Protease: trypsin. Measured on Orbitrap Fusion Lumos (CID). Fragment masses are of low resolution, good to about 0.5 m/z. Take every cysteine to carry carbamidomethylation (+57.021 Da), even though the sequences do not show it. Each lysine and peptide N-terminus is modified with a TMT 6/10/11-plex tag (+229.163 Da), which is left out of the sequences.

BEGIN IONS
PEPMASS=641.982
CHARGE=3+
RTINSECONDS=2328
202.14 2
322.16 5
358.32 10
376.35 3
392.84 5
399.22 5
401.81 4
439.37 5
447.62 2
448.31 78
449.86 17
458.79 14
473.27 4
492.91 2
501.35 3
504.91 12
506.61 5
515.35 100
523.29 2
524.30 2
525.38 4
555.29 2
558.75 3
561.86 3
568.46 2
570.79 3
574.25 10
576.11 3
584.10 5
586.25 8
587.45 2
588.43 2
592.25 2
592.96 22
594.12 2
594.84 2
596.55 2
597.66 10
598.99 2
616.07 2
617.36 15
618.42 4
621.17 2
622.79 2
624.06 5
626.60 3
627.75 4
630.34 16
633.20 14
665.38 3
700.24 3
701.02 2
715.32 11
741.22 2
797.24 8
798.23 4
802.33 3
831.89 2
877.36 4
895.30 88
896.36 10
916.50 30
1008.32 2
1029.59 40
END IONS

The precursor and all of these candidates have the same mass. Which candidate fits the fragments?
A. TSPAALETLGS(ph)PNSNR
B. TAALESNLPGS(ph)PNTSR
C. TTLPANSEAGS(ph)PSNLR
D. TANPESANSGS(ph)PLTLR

Chosen: B (TAALESNLPGS(ph)PNTSR). Counting the matched b and y ions gives 5 for A, 17 for B, 3 for C and 4 for D.

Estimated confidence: 98%
Annotation:
574.25  y5+
741.22  y6+
895.30  y8+
448.31  y8++
1008.32  y9+
504.91  y9++
561.86  y10++
473.27  b3+
586.25  b4+
715.32  b5+
358.32  b5++
802.33  b6+
916.50  b7+
458.79  b7++
1029.59  b8+
515.35  b8++
831.89  b14++
322.16  y6-H3PO4++
700.24  y7-H3PO4+
399.22  y8-H3PO4++
896.36  y8+ 13C